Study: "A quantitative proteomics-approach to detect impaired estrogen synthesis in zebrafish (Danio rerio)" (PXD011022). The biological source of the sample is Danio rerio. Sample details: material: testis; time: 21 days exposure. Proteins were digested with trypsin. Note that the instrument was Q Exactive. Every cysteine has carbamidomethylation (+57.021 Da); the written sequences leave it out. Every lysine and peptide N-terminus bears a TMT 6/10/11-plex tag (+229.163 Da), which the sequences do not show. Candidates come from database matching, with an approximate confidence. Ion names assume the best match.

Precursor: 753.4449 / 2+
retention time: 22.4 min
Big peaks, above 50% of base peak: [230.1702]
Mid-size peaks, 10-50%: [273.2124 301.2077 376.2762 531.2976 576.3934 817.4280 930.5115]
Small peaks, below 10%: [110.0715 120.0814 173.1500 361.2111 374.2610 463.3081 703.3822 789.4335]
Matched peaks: 376.28 [y1 +K], 463.31 [y2 +S], 576.39 [y3 +I], 301.21 [b1 +A], 531.30 [b3 +TE], 703.38 [b5 +TA], 817.43 [b6 +N], 930.51 [b7 +I], 273.21 [a1], 374.26 [a2], 789.43 [a6], 230.17 [intact tag]
ID: ATETANIISK (confidence 99%)
Molecular formula: C60[13C]8H118N14[15N]2O21; Matched intensity: 91%; Bonds covered: 7 of 9; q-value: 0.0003; From protein: Serine/threonine-protein phosphatase PGAM5, mitochondrial (pgam5, Q502L2); Location: 153-162